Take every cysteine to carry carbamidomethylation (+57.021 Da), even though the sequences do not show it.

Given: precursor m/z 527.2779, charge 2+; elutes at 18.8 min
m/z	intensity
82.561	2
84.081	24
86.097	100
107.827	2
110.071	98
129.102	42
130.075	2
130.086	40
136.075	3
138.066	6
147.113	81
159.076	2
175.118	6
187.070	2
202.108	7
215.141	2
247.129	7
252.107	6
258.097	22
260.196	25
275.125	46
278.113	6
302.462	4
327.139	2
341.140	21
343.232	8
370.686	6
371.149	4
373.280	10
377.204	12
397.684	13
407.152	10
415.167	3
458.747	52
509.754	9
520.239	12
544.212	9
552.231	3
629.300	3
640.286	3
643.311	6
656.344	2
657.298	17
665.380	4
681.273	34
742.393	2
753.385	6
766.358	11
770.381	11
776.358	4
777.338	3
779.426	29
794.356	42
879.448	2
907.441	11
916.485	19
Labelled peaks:
147.11,y_1
260.20,y_2
373.28,y_3
665.38,y_5
779.43,y_6
916.49,y_7
458.75,y_7++
275.13,b_2
552.23,b_4
681.27,b_5
341.14,b_5++
794.36,b_6
397.68,b_6++
907.44,b_7
129.10,y_1-H2O
130.09,y_1-NH3
247.13,a_2
766.36,a_6
879.45,a_7
252.11,int HN
278.11,int NY
407.15,int NYE
520.24,int NYEL
544.21,int HNYE
84.08,imm. K-NH3
86.10,imm. L/I
110.07,imm. H
136.08,imm. Y
Peptide call: HHNYELIK (0.99)
Modifications: none
Monoisotopic mass: 1052.5403 Da
Precursor mass error: +0.9 ppm
Share of listed intensity explained: 83%
Backbone bonds with an ion: 7 of 7
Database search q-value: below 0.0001
Order taken from the database: none

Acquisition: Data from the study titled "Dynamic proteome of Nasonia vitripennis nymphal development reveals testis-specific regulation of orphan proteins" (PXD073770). The sample material stems from Nasonia vitripennis. enzyme=trypsin. For these measurements the instrument was Q Exactive HF.